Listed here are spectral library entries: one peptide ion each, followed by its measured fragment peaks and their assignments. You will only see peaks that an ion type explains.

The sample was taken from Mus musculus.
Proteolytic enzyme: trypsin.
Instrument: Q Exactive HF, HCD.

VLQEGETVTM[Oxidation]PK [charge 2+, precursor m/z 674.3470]
1135.5289[13] y(10)
1118.5037[15] y(10)-NH3
1071.5254[10] y(10)-CH4SO
1007.4743[28] y(9)
989.4615[11] y(9)-H2O
943.4713[23] y(9)-CH4SO
878.4262[42] y(8)
814.4275[29] y(8)-CH4SO
692.3679[27] y(6)
628.3638[13] y(6)-CH4SO
591.3170[15] y(5)
559.2650[42] y(10)-H2O 2+
504.2400[10] y(9) 2+
492.2488[35] y(4)
428.2495[12] y(4)-CH4SO
391.2007[15] y(3)
371.1920[9] internal-LQE
341.2187[18] b(3)
330.1663[8] internal-ETV
327.2031[10] y(3)-CH4SO
312.1557[16] internal-ETV-H2O
244.1658[47] y(2)
226.1547[11] y(2)-H2O
213.1597[37] b(2)
185.1647[100] a(2)
147.1129[26] y(1)
130.0861[14] y(1)-NH3
129.1023[28] y(1)-H2O
Posterior probability: 99%